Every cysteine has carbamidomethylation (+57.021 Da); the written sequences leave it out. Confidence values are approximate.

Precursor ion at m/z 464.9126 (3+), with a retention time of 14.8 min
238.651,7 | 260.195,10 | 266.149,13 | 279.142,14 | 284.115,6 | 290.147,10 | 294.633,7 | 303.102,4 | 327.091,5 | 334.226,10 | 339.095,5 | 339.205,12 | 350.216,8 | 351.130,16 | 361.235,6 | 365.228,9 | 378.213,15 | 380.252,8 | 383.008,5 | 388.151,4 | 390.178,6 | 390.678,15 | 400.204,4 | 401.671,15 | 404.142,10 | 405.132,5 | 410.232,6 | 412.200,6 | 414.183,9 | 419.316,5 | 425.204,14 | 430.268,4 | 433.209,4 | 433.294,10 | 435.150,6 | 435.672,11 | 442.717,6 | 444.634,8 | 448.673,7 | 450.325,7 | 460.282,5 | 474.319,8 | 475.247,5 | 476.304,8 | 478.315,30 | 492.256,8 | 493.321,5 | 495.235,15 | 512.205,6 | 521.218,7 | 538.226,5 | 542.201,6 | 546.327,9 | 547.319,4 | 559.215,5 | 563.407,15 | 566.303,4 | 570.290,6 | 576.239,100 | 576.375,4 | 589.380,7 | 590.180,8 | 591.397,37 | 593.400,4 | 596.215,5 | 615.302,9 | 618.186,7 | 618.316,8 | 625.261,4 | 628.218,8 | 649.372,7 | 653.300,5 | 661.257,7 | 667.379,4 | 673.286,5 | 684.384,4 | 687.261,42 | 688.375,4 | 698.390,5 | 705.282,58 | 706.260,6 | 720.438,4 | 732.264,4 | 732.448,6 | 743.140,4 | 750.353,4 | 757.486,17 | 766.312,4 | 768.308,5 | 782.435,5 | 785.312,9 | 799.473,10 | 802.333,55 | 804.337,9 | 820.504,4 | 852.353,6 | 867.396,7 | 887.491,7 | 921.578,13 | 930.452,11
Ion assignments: y2 +DR at 290.15 | y5 +GND at 576.24 | y6 +E at 705.28 | y7 +P at 802.33 | y7^2+ at 401.67 | b4 at 478.32 | b5 +L at 591.40 | y3-17 at 388.15 | y5-17 at 559.22 | y7-17 at 785.31 | b3-18 at 361.24 | a5 at 563.41 | int(PEGNDD) at 628.22
Interpretation: KHIVLPEGNDDR, probability 90%
Chemical formula: C59H97N19O20
Error: +0.2 ppm
Share of listed intensity explained: 35%
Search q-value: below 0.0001
From protein: Phosphate acetyltransferase (SAMN05444388_10446, A0A1M5M4L0)
Location: 386-397
Protein's organism: Flavobacterium johnsoniae
Observed mass: 1391.716 Da

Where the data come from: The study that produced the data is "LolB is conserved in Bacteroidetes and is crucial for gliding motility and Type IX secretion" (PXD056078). Material from Flavobacterium johnsoniae was analysed. The sample was digested using trypsin. The spectra were recorded on timsTOF Pro.